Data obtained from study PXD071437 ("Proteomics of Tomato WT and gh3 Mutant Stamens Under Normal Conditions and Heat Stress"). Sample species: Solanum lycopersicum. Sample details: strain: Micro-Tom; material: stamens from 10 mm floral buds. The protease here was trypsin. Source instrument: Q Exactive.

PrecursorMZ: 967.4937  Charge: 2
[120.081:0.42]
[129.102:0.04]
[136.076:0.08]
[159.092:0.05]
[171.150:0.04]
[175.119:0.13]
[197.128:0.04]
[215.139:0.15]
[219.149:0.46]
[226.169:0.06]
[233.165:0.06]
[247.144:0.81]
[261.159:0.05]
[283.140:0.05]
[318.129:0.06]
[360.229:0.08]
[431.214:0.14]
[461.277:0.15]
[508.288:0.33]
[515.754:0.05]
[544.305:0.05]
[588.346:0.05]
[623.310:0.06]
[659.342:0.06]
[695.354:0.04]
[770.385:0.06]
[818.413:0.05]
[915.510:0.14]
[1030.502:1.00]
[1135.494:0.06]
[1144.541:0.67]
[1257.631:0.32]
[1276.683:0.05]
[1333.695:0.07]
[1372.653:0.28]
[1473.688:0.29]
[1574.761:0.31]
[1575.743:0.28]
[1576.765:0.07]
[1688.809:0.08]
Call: VFITTDINPYFDSFVR
How sure: good
PTMs: none; Intensity explained: 84%; Bond coverage: 11 of 15; Protein: leucine--tRNA ligase (LOC101260692, A0A3Q7EZK3); Taxon: Solanum lycopersicum
Interpreted peaks:
[120.081:0.42] <imm F>
[129.102:0.04] <n/a>
[136.076:0.08] <imm Y>
[159.092:0.05] <n/a>
[171.150:0.04] <n/a>
[175.119:0.13] <y1>
[197.128:0.04] <internal IT-H2O>
[215.139:0.15] <internal IT>
[219.149:0.46] <a2>
[226.169:0.06] <n/a>
[233.165:0.06] <internal FI-CO>
[247.144:0.81] <b2>
[261.159:0.05] <internal FI>
[283.140:0.05] <n/a>
[318.129:0.06] <internal TTD>
[360.229:0.08] <b3>
[431.214:0.14] <internal ITTD>
[461.277:0.15] <b4>
[508.288:0.33] <y4>
[515.754:0.05] <y8(2+)>
[544.305:0.05] <n/a>
[588.346:0.05] <n/a>
[623.310:0.06] <y5>
[659.342:0.06] <b6-H2O>
[695.354:0.04] <n/a>
[770.385:0.06] <y6>
[818.413:0.05] <n/a>
[915.510:0.14] <n/a>
[1030.502:1.00] <y8>
[1135.494:0.06] <n/a>
[1144.541:0.67] <y9>
[1257.631:0.32] <y10>
[1276.683:0.05] <n/a>
[1333.695:0.07] <n/a>
[1372.653:0.28] <y11>
[1473.688:0.29] <y12>
[1574.761:0.31] <y13>
[1575.743:0.28] <n/a>
[1576.765:0.07] <n/a>
[1688.809:0.08] <n/a>